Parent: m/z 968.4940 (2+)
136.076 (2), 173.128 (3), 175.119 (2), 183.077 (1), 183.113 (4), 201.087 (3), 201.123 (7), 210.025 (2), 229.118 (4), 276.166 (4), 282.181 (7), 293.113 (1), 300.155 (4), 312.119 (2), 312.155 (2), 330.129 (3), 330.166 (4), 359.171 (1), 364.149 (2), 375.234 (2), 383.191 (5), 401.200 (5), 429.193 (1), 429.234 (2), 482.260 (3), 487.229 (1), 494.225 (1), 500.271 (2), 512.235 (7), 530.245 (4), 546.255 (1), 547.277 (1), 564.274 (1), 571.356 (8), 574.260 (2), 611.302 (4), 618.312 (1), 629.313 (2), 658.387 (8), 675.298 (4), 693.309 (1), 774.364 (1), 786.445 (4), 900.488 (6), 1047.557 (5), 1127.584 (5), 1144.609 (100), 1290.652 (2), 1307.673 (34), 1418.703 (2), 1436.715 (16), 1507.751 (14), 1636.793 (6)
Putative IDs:
  VTVEAEYPFNQSPVVTR, probability 99%
Modifications: none; Elemental formula: C87H134N22O28; Backbone bonds with an ion: 14 of 16; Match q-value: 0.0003; Protein match: Secreted Ly-6/uPAR-related protein 1 (SLURP1, P55000); Position in protein: 55-71; Protein's organism: Homo sapiens; Precursor neutral mass: 1934.973 Da; Peptide ends: one end was not made by the enzyme; Order not fixed by the main ion series: V1-T2, P13-V14
Identified fragments: y1 175.119, y2 276.166, y3 375.234, y5 571.356, y6 658.387, y7 786.445, y8 900.488, y9 1047.557, y10 1144.609, y11 1307.673, y12 1436.715, y13 1507.751, y14 1636.793, b2 201.123, b4 429.234, b5 500.271, b6 629.313, y10-NH3 1127.584, y11-NH3 1290.652, y12-H2O 1418.703, b2-H2O 183.113, b3-H2O 282.181, b5-H2O 482.260, b6-H2O 611.302, b7-H2O 774.364, a2 173.128, internal-EA-H2O 183.077, internal-EA 201.087, internal-VE 229.118, internal-EY 293.113, internal-VEA 300.155, internal-EAE-H2O 312.119, internal-TVE-H2O 312.155, internal-EAE 330.129, internal-TVE 330.166, internal-PFN 359.171, internal-AEY 364.149, internal-TVEA 401.200, internal-PFNQ 487.229, internal-PFNQS 574.260, immonium Y 136.076

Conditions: Sample origin: Homo sapiens. Sample details: material: eccrine sweat; clinical group: healthy. Enzyme used for proteolysis: trypsin. The mass spectrometer used for acquisition was Q Exactive Plus. The peak lists were processed by MaxQuant, which moves fragments of known charge to their 1+ m/z.